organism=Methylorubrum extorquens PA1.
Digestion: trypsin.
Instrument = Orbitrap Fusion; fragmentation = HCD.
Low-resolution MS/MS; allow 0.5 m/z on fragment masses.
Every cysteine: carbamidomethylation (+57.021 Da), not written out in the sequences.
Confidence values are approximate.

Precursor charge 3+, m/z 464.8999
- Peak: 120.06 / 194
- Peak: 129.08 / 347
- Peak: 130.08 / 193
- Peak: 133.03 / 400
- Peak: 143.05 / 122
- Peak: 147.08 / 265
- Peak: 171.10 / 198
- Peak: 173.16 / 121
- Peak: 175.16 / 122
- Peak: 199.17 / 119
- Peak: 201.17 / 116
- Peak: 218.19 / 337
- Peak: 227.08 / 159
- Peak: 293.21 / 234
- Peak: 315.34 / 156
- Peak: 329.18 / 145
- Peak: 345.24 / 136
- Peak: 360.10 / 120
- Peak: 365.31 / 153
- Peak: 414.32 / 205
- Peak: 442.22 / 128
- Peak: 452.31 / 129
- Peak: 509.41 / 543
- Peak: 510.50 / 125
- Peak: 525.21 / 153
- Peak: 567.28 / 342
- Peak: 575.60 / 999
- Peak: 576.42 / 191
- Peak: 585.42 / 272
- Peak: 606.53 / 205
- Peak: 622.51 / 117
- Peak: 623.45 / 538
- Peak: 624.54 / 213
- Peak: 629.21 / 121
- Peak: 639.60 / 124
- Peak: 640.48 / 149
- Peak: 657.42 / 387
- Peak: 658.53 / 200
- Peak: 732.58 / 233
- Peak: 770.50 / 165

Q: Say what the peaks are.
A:
- y1 +K, 147.08
- y2 +A, 218.19
- y3 +F, 365.31
- y4 +S, 452.31
- y5 +G, 509.41
- y6 +N, 623.45
- y11^2, 575.60
- y12^2 +Q, 639.60
- b6, 657.42
- b6^2, 329.18
- b7 +L, 770.50
- imm(F), 120.06
- y5 iso1, 510.50
- y6 iso1, 624.54
- b6 iso1, 658.53

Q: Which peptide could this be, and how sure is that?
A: DQGREALNGSFAK
Probability: 0.99

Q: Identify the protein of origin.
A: Phosphoenolpyruvate carboxylase (ppc, A0A1S1P929), residues 99 to 111.

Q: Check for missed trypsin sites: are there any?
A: Yes: after R4 (1 in all).

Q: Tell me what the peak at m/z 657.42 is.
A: m/z 657.42 represents b6, namely the first 6 residues (DQGREA), charge 1+.

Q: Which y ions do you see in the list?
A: y1, y2, y3, y4, y5, y6, y11 and y12.